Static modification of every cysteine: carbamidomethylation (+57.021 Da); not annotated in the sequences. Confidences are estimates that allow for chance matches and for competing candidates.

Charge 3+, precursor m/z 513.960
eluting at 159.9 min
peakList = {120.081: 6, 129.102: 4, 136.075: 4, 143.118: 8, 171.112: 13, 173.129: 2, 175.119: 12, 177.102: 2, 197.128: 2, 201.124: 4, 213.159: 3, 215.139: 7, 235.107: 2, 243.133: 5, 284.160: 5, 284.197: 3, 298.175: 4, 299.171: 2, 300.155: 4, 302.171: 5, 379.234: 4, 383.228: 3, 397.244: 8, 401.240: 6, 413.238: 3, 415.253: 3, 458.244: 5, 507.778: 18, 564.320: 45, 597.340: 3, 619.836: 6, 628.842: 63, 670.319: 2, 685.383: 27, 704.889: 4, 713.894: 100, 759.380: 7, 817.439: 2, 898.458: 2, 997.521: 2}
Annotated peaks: 175.119 [y1 +R], 759.380 [y6], 458.244 [y7++ +R], 507.778 [y8++ +V], 564.320 [y9++ +L], 628.842 [y10++ +E], 685.383 [y11++ +L], 713.894 [y12++ +G], 171.112 [b2 +LG], 284.197 [b3 +L], 413.238 [b4 +E], 898.458 [y7-NH3], 997.521 [y8-NH3], 619.836 [y10-H2O++], 704.889 [y12-H2O++], 143.118 [a2], 213.159 [int LV], 215.139 [int LE-CO], 243.133 [int LE], 300.155 [int GLE]
Top candidate: LGLELVRPNLMER - 0.99
PTMs: none | Formula: C67H118N20O19S | Calculated monoisotopic mass: 1538.8603 Da | Cleavages seen: 8 of 12 | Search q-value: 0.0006 | Observed mass: 1538.858 Da | Order not shown by the fragments: P8-E12

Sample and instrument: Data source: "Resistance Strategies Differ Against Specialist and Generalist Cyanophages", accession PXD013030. Conditions of this sample: organism: Synechococcus; treatment: uninfected. The proteins had been digested by trypsin. Note that the data were acquired on Q Exactive with HCD fragmentation.